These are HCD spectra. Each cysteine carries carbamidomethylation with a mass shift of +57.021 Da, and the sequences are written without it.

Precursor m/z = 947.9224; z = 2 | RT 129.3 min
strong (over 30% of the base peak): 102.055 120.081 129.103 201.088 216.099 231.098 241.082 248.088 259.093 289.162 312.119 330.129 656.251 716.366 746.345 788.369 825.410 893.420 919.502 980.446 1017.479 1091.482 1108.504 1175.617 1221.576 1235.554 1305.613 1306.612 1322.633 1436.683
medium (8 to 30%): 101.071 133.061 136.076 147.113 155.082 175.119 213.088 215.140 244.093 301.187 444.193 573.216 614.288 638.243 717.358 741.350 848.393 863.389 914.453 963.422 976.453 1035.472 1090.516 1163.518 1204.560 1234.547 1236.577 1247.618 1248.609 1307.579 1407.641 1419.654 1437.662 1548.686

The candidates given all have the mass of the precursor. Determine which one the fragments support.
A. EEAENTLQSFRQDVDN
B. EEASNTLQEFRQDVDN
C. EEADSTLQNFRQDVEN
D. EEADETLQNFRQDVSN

Option A, EEAENTLQSFRQDVDN. The b and y ions that match come to 14 for A, 8 for B, 4 for C and 3 for D.

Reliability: confident
Marked peaks: {"133.061": "y1+", "248.088": "y2+", "746.345": "y6+", "893.420": "y7+", "980.446": "y8+", "1108.504": "y9+", "1221.576": "y10+", "1322.633": "y11+", "1436.683": "y12+", "259.093": "b2+", "330.129": "b3+", "573.216": "b5+", "1305.613": "b11+", "1548.686": "b13+", "963.422": "y8-NH3+", "1091.482": "y9-NH3+", "1204.560": "y10-NH3+", "1419.654": "y12-NH3+", "241.082": "b2-H2O+", "312.119": "b3-H2O+", "656.251": "b6-H2O+", "102.055": "a1+", "231.098": "a2+", "201.088": "internal EA", "215.140": "internal TL", "216.099": "internal NT", "244.093": "internal EN", "101.071": "immonium Q", "120.081": "immonium F", "1306.612": "b11+ iso1"}